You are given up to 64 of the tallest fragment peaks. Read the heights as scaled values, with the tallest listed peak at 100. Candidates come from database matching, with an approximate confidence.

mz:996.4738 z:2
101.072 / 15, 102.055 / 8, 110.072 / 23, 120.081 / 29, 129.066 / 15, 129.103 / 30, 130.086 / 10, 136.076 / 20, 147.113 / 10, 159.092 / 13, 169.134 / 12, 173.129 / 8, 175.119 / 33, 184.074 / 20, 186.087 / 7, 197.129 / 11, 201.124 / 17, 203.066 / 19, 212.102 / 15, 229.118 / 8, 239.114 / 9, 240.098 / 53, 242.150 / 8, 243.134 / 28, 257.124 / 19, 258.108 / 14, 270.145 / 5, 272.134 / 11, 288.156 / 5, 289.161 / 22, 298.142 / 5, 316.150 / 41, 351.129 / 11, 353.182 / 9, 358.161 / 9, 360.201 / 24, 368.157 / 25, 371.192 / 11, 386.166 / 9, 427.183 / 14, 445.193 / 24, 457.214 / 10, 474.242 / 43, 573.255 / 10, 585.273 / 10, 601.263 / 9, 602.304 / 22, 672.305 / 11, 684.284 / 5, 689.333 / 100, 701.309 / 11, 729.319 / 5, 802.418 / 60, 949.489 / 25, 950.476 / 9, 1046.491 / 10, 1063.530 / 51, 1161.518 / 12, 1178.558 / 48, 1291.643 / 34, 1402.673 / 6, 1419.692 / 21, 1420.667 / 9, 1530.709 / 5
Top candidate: SDIEQQLDNFLSQNANR (confident)
PTMs: none
Error: -0.7 ppm
Matched intensity: 80%
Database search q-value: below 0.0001
Organism: Neurospora crassa
Neutral mass: 1990.933 Da
Fragment annotation:
101.072 / 15 Q immonium, 102.055 / 8 E immonium, 110.072 / 23 unknown, 120.081 / 29 F immonium, 129.066 / 15 unknown, 129.103 / 30 unknown, 130.086 / 10 unknown, 136.076 / 20 unknown, 147.113 / 10 unknown, 159.092 / 13 unknown, 169.134 / 12 unknown, 173.129 / 8 int LS-CO, 175.119 / 33 y1, 184.074 / 20 unknown, 186.087 / 7 int NA, 197.129 / 11 unknown, 201.124 / 17 int LS, 203.066 / 19 b2, 212.102 / 15 unknown, 229.118 / 8 int DI, 239.114 / 9 unknown, 240.098 / 53 int EQ-H2O, 242.150 / 8 int QL, 243.134 / 28 int IE, 257.124 / 19 int QQ, 258.108 / 14 int EQ, 270.145 / 5 unknown, 272.134 / 11 y2-NH3, 288.156 / 5 a3, 289.161 / 22 y2, 298.142 / 5 b3-H2O, 316.150 / 41 b3, 351.129 / 11 unknown, 353.182 / 9 int IEQ-H2O, 358.161 / 9 int DIE, 360.201 / 24 y3, 368.157 / 25 int EQQ-H2O, 371.192 / 11 int IEQ, 386.166 / 9 int EQQ, 427.183 / 14 b4-H2O, 445.193 / 24 b4, 457.214 / 10 y4-NH3, 474.242 / 43 y4, 573.255 / 10 b5, 585.273 / 10 y5-NH3, 601.263 / 9 unknown, 602.304 / 22 y5, 672.305 / 11 y6-NH3, 684.284 / 5 b6-NH3, 689.333 / 100 y6, 701.309 / 11 b6, 729.319 / 5 unknown, 802.418 / 60 y7, 949.489 / 25 y8, 950.476 / 9 unknown, 1046.491 / 10 y9-NH3, 1063.530 / 51 y9, 1161.518 / 12 y10-NH3, 1178.558 / 48 y10, 1291.643 / 34 y11, 1402.673 / 6 y12-NH3, 1419.692 / 21 y12, 1420.667 / 9 unknown, 1530.709 / 5 unknown

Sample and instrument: Derived from Neurospora crassa. The sample: strain: FGSC 2489; genotype: wild type; medium: Vogel's salts, pre-grown on 2% sucrose; treatment: D-galacturonic acid + L-rhamnose; dose: 1 mM each; time: 2 minute. Proteolysis was carried out with trypsin. The measurements were made on Q Exactive.